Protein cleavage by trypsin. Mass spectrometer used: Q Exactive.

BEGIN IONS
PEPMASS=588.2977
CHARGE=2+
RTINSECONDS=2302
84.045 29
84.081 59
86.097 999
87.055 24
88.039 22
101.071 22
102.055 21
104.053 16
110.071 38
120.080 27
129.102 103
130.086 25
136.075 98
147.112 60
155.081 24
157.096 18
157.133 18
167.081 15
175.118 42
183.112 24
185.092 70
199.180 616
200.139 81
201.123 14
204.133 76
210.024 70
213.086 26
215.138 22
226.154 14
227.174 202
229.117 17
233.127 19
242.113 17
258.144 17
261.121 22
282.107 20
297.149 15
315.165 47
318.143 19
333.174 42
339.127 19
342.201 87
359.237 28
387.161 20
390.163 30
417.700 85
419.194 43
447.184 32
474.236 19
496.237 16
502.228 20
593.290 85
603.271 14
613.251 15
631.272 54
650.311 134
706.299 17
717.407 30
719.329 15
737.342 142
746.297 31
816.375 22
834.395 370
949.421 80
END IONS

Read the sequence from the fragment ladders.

The neutral mass calculated from the precursor m/z 588.2977 and charge 2+ is 1174.581 Da.

Starting from water plus a proton (19.018), the y series reads from the C-terminus:
y1 147.112: +128.094 = K
y2 204.133: +57.021 = G
y3 333.174: +129.041 = E
y4 496.237: +163.063 = Y
y5 593.290: +97.053 = P
y6 650.311: +57.021 = G
y7 737.342: +87.031 = S
y8 834.395: +97.053 = P
y9 949.421: +115.026 = D
From the last y ion to the whole peptide (MH+): 226.17 = a gap consistent with L/I + L/I

b series | from N-terminus | start H+ (1.007):
b2 227.174: +226.167 = a gap consistent with L/I + L/I
b3 342.201: +115.027 = D

Together the steps give [226.167 Da]DPSGPYEGK, with each open stretch written as its mass.

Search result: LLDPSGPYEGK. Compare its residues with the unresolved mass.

226.167 = LL (calculated 226.168)
Peptide mass: 1174.587 Da (calculated).

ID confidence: 99%
Ion assignments: y1+ at 147.112; y2+ at 204.133; y3+ at 333.174; y4+ at 496.237; y5+ at 593.290; y5++ at 297.149; y6+ at 650.311; y7+ at 737.342; y8+ at 834.395; y8++ at 417.700; y9+ at 949.421; b2+ at 227.174; b3+ at 342.201; y1-H2O+ at 129.102; y1-NH3+ at 130.086; y3-H2O+ at 315.165; y7-H2O+ at 719.329; a2+ at 199.180; internal GP at 155.081; internal PS-CO at 157.096; internal PS-H2O at 167.081; internal PS at 185.092; internal LD-CO at 201.123; internal DP at 213.086; internal LD at 229.117; internal PY-CO at 233.127; internal PSG at 242.113; internal PY at 261.121; internal GPY at 318.143; internal PYE at 390.163; internal GPYE at 447.184; internal PSGPY at 502.228; internal PSGPYE at 631.272; imm E-H2O at 84.045; imm K-NH3 at 84.081; imm L/I at 86.097; imm D at 88.039; imm E at 102.055; imm Y at 136.075